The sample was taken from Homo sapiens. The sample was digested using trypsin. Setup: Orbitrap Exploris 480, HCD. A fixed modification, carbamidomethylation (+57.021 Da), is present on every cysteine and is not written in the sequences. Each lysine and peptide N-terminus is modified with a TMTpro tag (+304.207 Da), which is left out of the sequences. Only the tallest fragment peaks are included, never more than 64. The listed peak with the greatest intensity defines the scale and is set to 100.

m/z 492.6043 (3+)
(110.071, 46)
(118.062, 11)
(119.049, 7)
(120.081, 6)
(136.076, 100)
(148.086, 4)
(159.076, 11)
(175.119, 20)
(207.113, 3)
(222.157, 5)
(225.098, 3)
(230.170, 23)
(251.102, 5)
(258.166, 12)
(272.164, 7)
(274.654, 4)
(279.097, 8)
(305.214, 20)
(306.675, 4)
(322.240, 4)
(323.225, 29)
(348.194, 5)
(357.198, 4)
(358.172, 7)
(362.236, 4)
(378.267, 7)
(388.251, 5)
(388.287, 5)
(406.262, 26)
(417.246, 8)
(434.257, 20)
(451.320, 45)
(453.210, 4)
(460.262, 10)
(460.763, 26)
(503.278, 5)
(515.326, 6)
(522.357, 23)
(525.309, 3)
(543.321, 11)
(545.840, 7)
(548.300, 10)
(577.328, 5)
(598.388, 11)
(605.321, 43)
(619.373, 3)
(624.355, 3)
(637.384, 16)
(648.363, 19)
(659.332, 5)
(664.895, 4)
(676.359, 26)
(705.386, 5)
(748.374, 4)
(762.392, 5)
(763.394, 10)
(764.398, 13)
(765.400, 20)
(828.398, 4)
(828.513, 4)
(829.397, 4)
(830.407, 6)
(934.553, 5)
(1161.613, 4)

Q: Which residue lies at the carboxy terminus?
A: Lysine [K].

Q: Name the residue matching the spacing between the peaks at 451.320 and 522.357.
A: The residue matching the gap of 71.037 is alanine (A), residue mass 71.037.

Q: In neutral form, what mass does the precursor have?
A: The calculation (m/z − 1.00728) × 3 returns 1474.791 Da.

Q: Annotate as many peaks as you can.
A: 136.076 imm. Y, 251.102 int. YD-CO, 279.097 int. YD, 305.214 whole tag, 406.262 a1, 434.257 b1, 451.320 y1, 522.357 y2, 548.300 b2, 577.328 a3, 605.321 b3, 619.373 y3-H2O, 637.384 y3, 648.363 a4, 659.332 b4-NH3, 676.359 b4

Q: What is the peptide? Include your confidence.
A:
1. ENGAYDAK, near certain

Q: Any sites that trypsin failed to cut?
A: No.